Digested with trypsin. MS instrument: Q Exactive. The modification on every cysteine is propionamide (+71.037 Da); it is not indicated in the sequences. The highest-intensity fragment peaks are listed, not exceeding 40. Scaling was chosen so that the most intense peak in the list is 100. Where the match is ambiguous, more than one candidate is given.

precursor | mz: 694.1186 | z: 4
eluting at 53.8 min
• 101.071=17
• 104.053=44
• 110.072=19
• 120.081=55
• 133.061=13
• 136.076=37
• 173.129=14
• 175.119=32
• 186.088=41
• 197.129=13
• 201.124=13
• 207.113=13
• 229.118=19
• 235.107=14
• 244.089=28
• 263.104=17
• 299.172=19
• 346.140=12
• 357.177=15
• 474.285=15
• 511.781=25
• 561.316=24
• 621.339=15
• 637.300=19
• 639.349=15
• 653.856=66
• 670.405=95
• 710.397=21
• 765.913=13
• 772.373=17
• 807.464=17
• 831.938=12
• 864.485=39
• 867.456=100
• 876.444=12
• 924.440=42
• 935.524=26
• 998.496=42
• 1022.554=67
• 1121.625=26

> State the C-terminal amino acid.
It is arginine (R).

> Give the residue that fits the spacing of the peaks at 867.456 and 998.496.
Peak-to-peak difference 131.040; matches methionine (M), residue mass 131.040.

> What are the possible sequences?
IPVNAGSIDMLDQLGQVSAGHPVWLR, secure

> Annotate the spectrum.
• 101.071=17 immonium Q
• 104.053=44 immonium M
• 110.072=19 immonium H
• 120.081=55 ?
• 133.061=13 ?
• 136.076=37 ?
• 173.129=14 internal SI-CO
• 175.119=32 y1
• 186.088=41 internal NA
• 197.129=13 internal PV
• 201.124=13 internal SI
• 207.113=13 ?
• 229.118=19 internal ID
• 235.107=14 ?
• 244.089=28 ?
• 263.104=17 ?
• 299.172=19 internal QLG
• 346.140=12 ?
• 357.177=15 internal LDQ
• 474.285=15 y3
• 511.781=25 y9^2
• 561.316=24 y10^2
• 621.339=15 b7-H2O
• 637.300=19 ?
• 639.349=15 b7
• 653.856=66 y12^2
• 670.405=95 y5
• 710.397=21 y13^2
• 765.913=13 y14-NH3^2
• 772.373=17 ?
• 807.464=17 y6
• 831.938=12 y15^2
• 864.485=39 y7
• 867.456=100 b9
• 876.444=12 ?
• 924.440=42 ?
• 935.524=26 y8
• 998.496=42 b10
• 1022.554=67 y9
• 1121.625=26 y10

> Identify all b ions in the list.
b7, b9 and b10.

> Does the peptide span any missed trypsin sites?
None were missed.

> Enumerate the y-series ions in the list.
y1, y3, y5, y6, y7, y8, y9, y10, y12, y13 and y15.

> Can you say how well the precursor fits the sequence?
The calculated m/z equals 694.1168; accordingly, the error equals +2.6 ppm.